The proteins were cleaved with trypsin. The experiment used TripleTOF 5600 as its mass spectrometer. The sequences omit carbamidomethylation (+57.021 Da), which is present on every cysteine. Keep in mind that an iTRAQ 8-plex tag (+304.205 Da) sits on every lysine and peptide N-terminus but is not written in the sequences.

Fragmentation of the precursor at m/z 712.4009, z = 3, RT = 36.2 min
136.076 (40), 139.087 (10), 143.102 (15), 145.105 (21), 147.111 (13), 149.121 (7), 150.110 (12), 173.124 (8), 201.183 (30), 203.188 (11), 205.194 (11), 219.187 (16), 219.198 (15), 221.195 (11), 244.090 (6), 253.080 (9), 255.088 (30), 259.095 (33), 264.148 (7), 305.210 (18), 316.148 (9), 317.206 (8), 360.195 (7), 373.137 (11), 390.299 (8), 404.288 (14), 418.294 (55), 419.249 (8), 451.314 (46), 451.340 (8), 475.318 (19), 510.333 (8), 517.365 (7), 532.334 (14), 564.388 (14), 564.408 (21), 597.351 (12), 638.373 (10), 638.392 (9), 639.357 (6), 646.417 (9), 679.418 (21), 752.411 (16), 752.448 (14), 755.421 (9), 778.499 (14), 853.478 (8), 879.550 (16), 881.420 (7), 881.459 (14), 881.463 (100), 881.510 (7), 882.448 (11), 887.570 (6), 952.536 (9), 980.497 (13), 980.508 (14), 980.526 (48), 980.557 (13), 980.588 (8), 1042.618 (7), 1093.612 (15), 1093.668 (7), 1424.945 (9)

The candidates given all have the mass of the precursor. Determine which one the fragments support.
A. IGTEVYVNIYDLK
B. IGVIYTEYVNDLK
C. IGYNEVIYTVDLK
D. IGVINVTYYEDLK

Choose C, IGYNEVIYTVDLK.

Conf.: very strong
Assignments: 136.076: imm Y, 244.090: int(NE), 305.210: tag ion, 316.148: int(TVD), 390.299: a(1), 418.294: b(1), 451.314: y(1), 475.318: b(2), 564.408: y(2), 638.373: b(3), 679.418: y(3), 752.411: b(4), 778.499: y(4), 879.550: y(5), 881.463: b(5), 952.536: a(6), 980.526: b(6), 1042.618: y(6), 1093.612: b(7)